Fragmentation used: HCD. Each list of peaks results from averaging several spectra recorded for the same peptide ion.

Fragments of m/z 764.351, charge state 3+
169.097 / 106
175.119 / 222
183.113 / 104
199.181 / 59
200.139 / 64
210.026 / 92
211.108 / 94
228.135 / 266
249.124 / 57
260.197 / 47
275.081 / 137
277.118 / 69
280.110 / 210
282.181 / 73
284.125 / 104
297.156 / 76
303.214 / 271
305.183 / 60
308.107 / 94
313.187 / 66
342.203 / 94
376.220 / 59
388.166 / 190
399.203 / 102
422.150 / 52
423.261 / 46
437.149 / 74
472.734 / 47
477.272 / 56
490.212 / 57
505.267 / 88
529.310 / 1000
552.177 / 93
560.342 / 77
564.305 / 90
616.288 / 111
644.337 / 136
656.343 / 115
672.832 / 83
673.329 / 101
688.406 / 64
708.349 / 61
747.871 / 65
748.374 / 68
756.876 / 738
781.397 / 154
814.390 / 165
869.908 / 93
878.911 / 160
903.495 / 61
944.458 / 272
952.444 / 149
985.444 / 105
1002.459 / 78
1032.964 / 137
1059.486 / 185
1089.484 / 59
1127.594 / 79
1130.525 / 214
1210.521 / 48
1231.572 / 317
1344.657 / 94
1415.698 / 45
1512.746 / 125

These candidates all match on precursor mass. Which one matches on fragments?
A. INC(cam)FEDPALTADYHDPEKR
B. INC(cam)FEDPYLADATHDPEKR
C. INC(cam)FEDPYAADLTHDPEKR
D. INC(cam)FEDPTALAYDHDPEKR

A, i.e. INC(cam)FEDPALTADYHDPEKR.

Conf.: 99%
Ions assigned: {"169.097": "internal-PA", "175.119": "y1", "200.139": "a2", "211.108": "b2-NH3", "228.135": "b2", "249.124": "internal-FE-CO", "275.081": "internal-NC(cam)", "277.118": "internal-FE", "280.110": "internal-C(cam)F-CO", "282.181": "internal-PAL", "284.125": "internal-DPA", "303.214": "y2", "308.107": "internal-C(cam)F", "388.166": "b3", "422.150": "internal-NC(cam)F", "437.149": "internal-C(cam)FE", "472.734": "y7(2+)", "529.310": "y4", "552.177": "internal-C(cam)FED", "616.288": "y10(2+)", "644.337": "y5", "672.832": "y11(2+)", "673.329": "y11(2+) 13C", "708.349": "y12(2+)", "747.871": "y13-H2O(2+)", "748.374": "y13-H2O(2+) 13C", "756.876": "y13(2+)", "781.397": "y6", "814.390": "y14(2+)", "869.908": "y15-H2O(2+)", "878.911": "y15(2+)", "944.458": "y7", "952.444": "y16(2+)", "1059.486": "y8", "1089.484": "y18(2+)", "1130.525": "y9", "1231.572": "y10", "1344.657": "y11", "1415.698": "y12", "1512.746": "y13"}